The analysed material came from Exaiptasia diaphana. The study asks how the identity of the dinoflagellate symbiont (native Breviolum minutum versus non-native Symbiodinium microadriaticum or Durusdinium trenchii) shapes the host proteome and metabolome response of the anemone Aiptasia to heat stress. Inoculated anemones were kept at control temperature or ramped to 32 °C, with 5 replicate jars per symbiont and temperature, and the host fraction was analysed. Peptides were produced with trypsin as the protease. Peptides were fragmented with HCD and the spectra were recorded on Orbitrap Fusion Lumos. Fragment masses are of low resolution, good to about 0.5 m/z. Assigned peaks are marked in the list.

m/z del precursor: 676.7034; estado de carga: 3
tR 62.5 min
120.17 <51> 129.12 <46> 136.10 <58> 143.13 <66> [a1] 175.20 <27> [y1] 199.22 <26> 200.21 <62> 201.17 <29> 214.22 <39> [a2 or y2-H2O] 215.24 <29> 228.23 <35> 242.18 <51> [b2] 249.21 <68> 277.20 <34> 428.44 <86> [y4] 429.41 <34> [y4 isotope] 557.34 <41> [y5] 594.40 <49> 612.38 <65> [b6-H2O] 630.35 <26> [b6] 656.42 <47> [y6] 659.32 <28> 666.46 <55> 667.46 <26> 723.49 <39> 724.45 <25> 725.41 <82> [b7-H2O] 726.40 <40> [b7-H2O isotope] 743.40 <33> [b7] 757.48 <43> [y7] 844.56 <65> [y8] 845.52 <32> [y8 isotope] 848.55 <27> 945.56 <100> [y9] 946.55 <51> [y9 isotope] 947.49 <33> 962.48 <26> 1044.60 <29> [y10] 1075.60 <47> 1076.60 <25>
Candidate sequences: {"[Carbamidomethyl]-IAADTTLLQVTSTVEPVGR": "50%"}
Neutral mass: 2027.088 Da